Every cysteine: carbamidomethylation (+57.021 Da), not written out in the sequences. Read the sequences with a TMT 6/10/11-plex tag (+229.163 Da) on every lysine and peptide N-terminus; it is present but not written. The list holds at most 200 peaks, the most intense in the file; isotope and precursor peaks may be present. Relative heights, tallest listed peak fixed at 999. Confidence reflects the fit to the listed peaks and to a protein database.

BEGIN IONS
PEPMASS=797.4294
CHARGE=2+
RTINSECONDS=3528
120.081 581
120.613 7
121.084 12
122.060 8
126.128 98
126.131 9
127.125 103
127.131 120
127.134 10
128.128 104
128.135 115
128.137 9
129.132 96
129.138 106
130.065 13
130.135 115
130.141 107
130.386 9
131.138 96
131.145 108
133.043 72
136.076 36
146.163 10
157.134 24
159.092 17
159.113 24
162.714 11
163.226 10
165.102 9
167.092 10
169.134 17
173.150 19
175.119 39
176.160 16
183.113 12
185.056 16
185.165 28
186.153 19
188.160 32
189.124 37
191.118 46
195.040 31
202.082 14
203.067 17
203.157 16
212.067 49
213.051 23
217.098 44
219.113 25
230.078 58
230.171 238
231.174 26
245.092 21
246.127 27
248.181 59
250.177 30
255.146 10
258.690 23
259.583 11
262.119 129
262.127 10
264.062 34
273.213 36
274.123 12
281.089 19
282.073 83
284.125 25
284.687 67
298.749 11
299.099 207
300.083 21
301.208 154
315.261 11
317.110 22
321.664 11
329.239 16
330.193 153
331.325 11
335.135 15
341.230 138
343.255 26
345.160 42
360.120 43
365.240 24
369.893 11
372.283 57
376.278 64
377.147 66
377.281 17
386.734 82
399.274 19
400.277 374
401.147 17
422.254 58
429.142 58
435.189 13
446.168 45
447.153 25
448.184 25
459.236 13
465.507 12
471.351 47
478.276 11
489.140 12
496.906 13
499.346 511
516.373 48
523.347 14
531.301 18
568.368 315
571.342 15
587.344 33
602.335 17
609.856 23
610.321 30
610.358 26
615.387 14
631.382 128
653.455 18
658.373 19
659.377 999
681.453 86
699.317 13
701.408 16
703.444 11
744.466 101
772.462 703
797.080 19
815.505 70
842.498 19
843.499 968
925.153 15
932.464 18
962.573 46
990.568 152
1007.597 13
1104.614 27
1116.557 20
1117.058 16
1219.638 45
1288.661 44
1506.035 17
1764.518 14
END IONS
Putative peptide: AVVCLAFNDSVLG, near certain, 99%
Formula: C68[13C]4H117N16[15N]O21S | Calculated monoisotopic mass: 1592.8435 Da | Explained intensity: 73% | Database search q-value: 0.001 | Observed mass: 1592.844 Da | Residues whose order the peaks leave open: S10-V11, L12-G13
Peak assignments:
120.081	imm F
121.084	imm F isotope
126.128	reporter ion
126.131	reporter ion
127.125	reporter ion
127.131	reporter ion
127.134	reporter ion
128.128	reporter ion
128.135	reporter ion
128.137	reporter ion
129.132	reporter ion
129.138	reporter ion
130.135	reporter ion
130.141	reporter ion
131.138	reporter ion
131.145	reporter ion
133.043	imm C(cam)
185.056	int DS-H2O
189.124	y2
191.118	int AF-CO
202.082	int ND-CO
203.067	int DS
219.113	int AF
230.078	int ND
230.171	cleaved tag
231.174	cleaved tag isotope
246.127	int CL-CO
262.119	int FN
273.213	a1
274.123	int CL
299.099	int NDS-H2O
301.208	b1
317.110	int NDS
345.160	int CLA
372.283	a2
377.147	int FND
400.277	b2
448.184	int AFND
471.351	a3
499.346	b3
631.382	a4
659.377	b4
744.466	a5
772.462	b5
815.505	a6
843.499	b6
962.573	a7
990.568	b7
1104.614	b8
1219.638	b9
1288.661	b10-H2O

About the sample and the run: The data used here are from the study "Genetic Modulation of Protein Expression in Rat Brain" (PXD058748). Sample species: Rattus norvegicus. Sample details: material: whole brain. Proteins were subjected to digestion with trypsin. Mass spectrometer: Orbitrap Fusion. Fragmentation method: HCD.